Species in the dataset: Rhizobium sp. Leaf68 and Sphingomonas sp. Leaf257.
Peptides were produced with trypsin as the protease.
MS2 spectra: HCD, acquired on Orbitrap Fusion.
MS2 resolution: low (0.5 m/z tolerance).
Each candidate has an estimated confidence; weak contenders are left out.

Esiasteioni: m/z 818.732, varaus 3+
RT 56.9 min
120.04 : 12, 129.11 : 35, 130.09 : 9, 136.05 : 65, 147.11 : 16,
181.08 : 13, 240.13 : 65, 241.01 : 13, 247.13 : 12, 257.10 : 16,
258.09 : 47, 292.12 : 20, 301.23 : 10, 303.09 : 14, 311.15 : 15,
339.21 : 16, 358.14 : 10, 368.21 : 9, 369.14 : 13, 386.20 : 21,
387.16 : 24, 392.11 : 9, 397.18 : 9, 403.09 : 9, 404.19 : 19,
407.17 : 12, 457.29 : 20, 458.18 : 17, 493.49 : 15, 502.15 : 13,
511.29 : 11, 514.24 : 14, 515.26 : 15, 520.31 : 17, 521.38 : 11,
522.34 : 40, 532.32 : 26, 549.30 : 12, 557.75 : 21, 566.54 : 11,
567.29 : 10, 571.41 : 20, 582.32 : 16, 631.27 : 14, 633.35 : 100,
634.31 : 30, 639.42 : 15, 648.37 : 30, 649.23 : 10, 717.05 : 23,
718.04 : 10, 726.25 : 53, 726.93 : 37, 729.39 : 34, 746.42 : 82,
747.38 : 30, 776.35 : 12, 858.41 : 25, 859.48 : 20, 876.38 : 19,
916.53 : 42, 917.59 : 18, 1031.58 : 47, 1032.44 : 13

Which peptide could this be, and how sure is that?
EQVKDFEQQYQDGLITQQEK
Certainty: confident
Other candidates: nothing close

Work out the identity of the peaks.
y1: 147.11
y3: 404.19
y4: 532.32
y5: 633.35
y6: 746.42
y7: 859.48
y8: 916.53
y9: 1031.58
y12(2+): 726.25
b2: 258.09
b7: 876.38
b10(2+): 648.37
y1-18: 129.11
y3-18: 386.20
y3-17: 387.16
y4-18: 514.24
y4-17: 515.26
b2-18: 240.13
b3-18: 339.21
b5-18: 582.32
b7-18: 858.41
b10-18(2+): 639.42
a4: 457.29
b6-18 or y6-17: 729.39
imm(F): 120.04
imm(Y): 136.05
y5 iso1: 634.31
y8 iso1: 917.59
y9 iso1: 1032.44

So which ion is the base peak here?
Identity of m/z 633.35: y5 - the last 5 residues (TQQEK), charge 1+.

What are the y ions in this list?
y1, y3, y4, y5, y6, y7, y8, y9 and y12.

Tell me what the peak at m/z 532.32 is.
The ion at m/z 532.32 is y4, corresponding to the last 4 residues (QQEK), charge 1+.